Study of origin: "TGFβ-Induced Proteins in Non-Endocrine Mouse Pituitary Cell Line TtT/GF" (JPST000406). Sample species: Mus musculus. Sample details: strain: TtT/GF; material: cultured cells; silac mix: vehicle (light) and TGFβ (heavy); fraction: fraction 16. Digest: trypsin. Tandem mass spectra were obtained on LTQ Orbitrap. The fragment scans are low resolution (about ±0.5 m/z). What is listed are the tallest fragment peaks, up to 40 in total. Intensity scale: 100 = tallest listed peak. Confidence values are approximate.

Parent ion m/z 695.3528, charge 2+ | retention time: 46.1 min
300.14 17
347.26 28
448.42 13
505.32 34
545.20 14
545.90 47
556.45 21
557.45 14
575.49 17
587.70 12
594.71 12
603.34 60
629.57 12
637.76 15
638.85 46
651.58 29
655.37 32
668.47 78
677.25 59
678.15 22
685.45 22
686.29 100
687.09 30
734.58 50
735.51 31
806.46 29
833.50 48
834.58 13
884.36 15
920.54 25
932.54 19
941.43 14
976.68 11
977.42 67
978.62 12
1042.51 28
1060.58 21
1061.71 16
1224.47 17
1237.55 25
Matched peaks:
m/z 575.49: y4
m/z 806.46: y6
m/z 920.54: y7
m/z 977.42: y8
m/z 545.90: y9^2
m/z 603.34: y10^2
m/z 638.85: y11^2
m/z 300.14: b3
m/z 655.37: b7
m/z 1237.55: b11
m/z 686.29: prec-H2O^2
m/z 978.62: y8 iso1
Interpretation: IADLGNAC(+57.02)WVHK(+6.02) (0.99)
Modifications: carbamidomethylation on C8 and a heavy SILAC label on K12
Monoisotopic mass: 1388.6966 Da
Backbone bonds with an ion: 9 of 11
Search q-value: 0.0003